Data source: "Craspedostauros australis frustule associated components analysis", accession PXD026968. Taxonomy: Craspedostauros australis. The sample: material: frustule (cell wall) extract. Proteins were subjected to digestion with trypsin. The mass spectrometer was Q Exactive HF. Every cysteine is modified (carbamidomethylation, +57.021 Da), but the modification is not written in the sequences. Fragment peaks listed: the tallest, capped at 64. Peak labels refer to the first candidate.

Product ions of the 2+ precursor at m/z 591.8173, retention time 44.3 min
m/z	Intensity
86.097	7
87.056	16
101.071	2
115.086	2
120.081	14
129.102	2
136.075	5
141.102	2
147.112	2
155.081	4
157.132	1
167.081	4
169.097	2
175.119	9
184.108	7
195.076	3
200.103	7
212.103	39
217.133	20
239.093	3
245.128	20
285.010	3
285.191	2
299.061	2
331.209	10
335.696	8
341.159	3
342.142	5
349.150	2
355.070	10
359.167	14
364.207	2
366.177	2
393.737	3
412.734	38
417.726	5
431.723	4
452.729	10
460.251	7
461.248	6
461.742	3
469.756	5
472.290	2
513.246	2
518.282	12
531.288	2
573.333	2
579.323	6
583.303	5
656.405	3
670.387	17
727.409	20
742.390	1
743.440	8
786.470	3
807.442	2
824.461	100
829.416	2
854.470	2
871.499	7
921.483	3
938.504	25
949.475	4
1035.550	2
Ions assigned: 86.097 (imm L/I); 87.056 (imm N); 120.081 (imm F); 155.081 (internal PG); 175.119 (y1); 184.108 (internal PN-CO); 212.103 (internal PN); 217.133 (a2); 245.128 (b2); 331.209 (y3); 335.696 (y6²⁺); 341.159 (b3-H2O); 342.142 (b3-NH3); 359.167 (b3); 364.207 (y7²⁺); 366.177 (internal PNPG); 412.734 (y8²⁺); 460.251 (y4); 461.248 (y9-NH3²⁺); 469.756 (y9²⁺); 513.246 (b5); 518.282 (y10²⁺); 573.333 (y5); 583.303 (p-NH3²⁺); 670.387 (y6); 727.409 (y7); 807.442 (y8-NH3); 824.461 (y8); 921.483 (y9-NH3); 938.504 (y9); 1035.550 (y10)
Candidates, best first:
  FPNPGPIEGVR, probability 99%
Modified residues: none
Matched intensity: 78%
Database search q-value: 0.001
Organism: Craspedostauros australis
Measured neutral mass: 1181.620 Da